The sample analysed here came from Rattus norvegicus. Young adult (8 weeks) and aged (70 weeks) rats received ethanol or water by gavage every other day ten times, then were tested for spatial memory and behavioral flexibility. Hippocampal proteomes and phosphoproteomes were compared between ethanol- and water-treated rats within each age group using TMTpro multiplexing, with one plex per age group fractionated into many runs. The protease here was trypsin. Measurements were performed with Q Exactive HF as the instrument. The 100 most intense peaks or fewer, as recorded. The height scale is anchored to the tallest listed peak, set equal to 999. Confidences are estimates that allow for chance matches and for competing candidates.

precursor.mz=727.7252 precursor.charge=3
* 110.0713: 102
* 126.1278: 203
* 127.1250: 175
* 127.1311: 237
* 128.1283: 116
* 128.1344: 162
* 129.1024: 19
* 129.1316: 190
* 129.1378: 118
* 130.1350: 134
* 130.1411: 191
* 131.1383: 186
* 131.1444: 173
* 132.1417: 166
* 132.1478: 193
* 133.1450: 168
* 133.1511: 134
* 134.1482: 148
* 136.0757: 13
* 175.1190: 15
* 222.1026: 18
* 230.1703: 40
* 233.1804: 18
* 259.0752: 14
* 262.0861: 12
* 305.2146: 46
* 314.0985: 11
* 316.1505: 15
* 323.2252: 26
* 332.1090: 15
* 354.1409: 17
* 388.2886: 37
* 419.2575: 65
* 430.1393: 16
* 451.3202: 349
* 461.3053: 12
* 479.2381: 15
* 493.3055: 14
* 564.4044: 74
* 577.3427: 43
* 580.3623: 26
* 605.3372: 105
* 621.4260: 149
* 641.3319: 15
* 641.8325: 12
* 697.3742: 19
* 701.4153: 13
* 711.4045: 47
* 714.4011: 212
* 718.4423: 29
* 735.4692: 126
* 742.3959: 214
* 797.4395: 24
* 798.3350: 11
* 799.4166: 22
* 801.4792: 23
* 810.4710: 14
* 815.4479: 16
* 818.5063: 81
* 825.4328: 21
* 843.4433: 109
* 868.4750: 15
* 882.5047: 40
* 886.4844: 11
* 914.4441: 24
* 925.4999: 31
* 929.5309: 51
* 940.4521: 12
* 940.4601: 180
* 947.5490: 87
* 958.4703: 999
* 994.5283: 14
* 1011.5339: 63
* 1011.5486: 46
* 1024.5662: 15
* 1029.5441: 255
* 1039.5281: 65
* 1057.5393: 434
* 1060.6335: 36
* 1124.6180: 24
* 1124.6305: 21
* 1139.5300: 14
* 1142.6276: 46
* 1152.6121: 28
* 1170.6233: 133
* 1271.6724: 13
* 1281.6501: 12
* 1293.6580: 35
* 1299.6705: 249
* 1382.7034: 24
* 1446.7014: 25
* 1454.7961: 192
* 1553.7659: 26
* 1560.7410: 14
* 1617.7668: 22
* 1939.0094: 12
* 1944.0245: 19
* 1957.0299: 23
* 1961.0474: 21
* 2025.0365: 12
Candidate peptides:
- [TMTpro]-NWHTDVIEM[Oxidation]NGIK[TMTpro] (confidence 99%)
Mods: a TMTpro tag on the N-terminus, oxidation on M9 and a TMTpro tag on K13
Calculated monoisotopic mass: 2180.1545 Da
Precursor error: -0.3 ppm
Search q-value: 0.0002
Source protein: Active breakpoint cluster region-related protein (Abr, A0A0G2JTR4)
Location: 607-619
Peak assignments: 958.4703: b(5); 1057.5393: b(6); 451.3202: y(1); 1029.5441: a(6); 1299.6705: b(8); 127.1311: reporter; 742.3959: b(3); 714.4011: a(3); 126.1278: reporter; 132.1478: reporter; 130.1411: reporter; 129.1316: reporter; 131.1383: reporter; 940.4601: b(5)-H2O; 127.1250: reporter; 131.1444: reporter; 133.1450: reporter; 132.1417: reporter; 128.1344: reporter; 621.4260: y(3); 134.1482: reporter; 130.1350: reporter; 133.1511: reporter; 1170.6233: b(7); 735.4692: y(4); 129.1378: reporter; 128.1283: reporter; 843.4433: b(4); 605.3372: b(2); 110.0713: H immonium; 947.5490: y(6)-CH4SO; 818.5063: y(5)-CH4SO; 564.4044: y(2); 419.2575: b(1); 1039.5281: b(6)-H2O; 1142.6276: a(7); 1011.5486: y(6); 305.2146: tag ion; 577.3427: a(2); 882.5047: y(5); 1060.6335: y(7)-CH4SO; 718.4423: y(4)-NH3; 1152.6121: b(7)-H2O; 1553.7659: b(11)-CH4SO; 1446.7014: b(9); 1382.7034: b(9)-CH4SO; 1617.7668: b(11); 1124.6305: y(7); 825.4328: b(4)-H2O; 354.1409: int HTD; 815.4479: a(4); 316.1505: int TDV; 641.3319: b(8)-H2O^2; 994.5283: y(6)-NH3; 1560.7410: b(10); 1271.6724: a(8); 1281.6501: b(8)-H2O; 641.8325: b(8)-H2O^2 isotope; 262.0861: int M[Oxidation]N